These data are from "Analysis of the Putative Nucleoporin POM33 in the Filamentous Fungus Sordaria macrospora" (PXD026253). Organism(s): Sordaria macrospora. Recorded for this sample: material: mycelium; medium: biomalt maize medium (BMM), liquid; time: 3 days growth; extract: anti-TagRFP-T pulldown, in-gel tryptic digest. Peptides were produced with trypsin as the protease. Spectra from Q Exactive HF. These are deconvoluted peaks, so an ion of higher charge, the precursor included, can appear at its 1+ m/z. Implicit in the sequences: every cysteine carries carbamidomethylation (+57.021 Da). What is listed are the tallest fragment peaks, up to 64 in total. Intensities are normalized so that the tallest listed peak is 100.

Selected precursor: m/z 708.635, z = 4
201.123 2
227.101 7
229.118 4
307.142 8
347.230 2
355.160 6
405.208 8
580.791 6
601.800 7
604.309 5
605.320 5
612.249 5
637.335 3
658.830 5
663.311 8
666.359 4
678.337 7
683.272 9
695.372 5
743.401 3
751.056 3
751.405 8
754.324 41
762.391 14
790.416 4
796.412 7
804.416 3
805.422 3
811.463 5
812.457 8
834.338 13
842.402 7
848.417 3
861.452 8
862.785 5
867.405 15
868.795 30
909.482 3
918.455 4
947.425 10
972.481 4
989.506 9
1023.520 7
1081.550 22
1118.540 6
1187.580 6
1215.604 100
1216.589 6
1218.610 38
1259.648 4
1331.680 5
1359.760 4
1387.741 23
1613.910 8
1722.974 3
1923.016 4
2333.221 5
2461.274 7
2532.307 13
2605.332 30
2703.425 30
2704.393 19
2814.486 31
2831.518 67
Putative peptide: KVAAELGDRPNVHILHGDLTNYASLK (0.99)
Modifications: none
Calculated monoisotopic mass: 2830.5090 Da
Intensity explained: 35%
Backbone bonds with an ion: 13 of 25
From protein: Short chain dehydrogenase (SMACR_01191, A0A8S8ZXZ9)
Residues: 42-67
Species: Sordaria macrospora
Residues whose order the peaks leave open: A3-E5, L6-H13, G17-D18, S24-K26
Labelled peaks:
201.123	y4-NH3++
347.230	y3
666.359	y12++
678.337	y6-NH3
695.372	y6
751.056	b21+++
796.412	y7
805.422	b22+++
868.795	y24+++
1081.550	y10
1218.610	y11
1331.680	y12
1387.741	b13
1613.910	b15
1923.016	b18
2333.221	y21
2703.425	y25
2831.518	precursor